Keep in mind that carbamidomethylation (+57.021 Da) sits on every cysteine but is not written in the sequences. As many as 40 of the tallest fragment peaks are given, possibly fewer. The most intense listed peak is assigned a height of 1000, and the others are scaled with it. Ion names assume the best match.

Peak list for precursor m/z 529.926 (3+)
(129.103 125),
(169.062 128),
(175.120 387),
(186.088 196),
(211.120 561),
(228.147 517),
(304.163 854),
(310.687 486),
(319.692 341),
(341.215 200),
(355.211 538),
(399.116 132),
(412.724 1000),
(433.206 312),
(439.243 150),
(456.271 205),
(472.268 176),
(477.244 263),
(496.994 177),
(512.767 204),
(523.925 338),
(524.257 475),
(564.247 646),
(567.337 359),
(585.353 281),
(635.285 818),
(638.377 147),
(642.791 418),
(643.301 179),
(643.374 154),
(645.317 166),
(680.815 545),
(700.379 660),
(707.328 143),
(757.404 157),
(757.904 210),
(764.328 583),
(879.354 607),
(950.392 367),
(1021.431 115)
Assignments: 175.120: y(1) +R | 304.163: y(2) +E | 433.206: y(3) +E | 564.247: y(4) +M | 635.285: y(5) +A | 764.328: y(6) +E | 879.354: y(7) +D | 950.392: y(8) +A | 1021.431: y(9) +A | 680.815: y(13)^2+ | 228.147: b(2) +AR | 439.243: b(5) +PGG | 567.337: b(6) +K | 638.377: b(7) +A | 319.692: b(7)^2+ | 355.211: b(8)^2+ +A | 412.724: b(9)^2+ +D | 477.244: b(10)^2+ +E | 512.767: b(11)^2+ +A | 707.328: b(14)^2+ +MEE | 211.120: b(2)-NH3 | 310.687: b(7)-H2O^2+ | 523.925: parent-H2O^3+ | 524.257: parent-H2O^3+ isotope
Rank 1: ARPGGKAADEAMEER
How sure: confident
Could also be: none
Chemical formula: C63H106N22O24S
Calculated mass: 1586.7471 Da
Observed mass: 1586.756 Da

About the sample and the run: Sample species: Homo sapiens. Proteolysis: trypsin. Fragmentation mode: HCD.